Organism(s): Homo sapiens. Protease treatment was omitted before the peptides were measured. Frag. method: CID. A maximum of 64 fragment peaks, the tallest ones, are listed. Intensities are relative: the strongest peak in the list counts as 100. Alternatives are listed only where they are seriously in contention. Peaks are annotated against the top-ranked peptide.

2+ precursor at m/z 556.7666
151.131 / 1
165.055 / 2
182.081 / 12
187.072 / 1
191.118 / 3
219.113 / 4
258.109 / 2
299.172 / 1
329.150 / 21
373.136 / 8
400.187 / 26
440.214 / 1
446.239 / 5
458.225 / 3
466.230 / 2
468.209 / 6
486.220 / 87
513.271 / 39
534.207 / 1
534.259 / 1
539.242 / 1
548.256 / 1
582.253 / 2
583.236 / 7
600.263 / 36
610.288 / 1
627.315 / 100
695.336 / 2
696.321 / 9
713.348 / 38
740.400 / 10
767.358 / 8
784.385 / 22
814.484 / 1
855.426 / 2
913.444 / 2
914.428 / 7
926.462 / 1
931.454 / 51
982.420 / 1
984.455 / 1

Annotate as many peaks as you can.
182.081: y_1, 187.072: b_2, 191.118: int(AF-CO), 219.113: int(AF), 258.109: b_3, 299.172: int(NIA), 329.150: y_2, 373.136: b_4, 400.187: y_3, 446.239: int(NIAF), 458.225: a_5, 468.209: b_5-H2O, 486.220: b_5, 513.271: y_4, 548.256: parent-NH3 2+, 582.253: b_6-H2O, 583.236: b_6-NH3, 600.263: b_6, 610.288: y_5-NH3, 627.315: y_5, 695.336: b_7-H2O, 696.321: b_7-NH3, 713.348: b_7, 740.400: y_6, 767.358: b_8-NH3, 784.385: b_8, 855.426: y_7, 913.444: b_9-H2O, 914.428: b_9-NH3, 926.462: y_8, 931.454: b_9

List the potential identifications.
GEADINIAFY
Assignment confidence: almost certain, 99%

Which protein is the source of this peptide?
Neutrophil collagenase (MMP8, P22894), residues 154 to 163.

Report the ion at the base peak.
Assignment for m/z 627.315: y_5, i.e. the last 5 residues (NIAFY), charge 1+.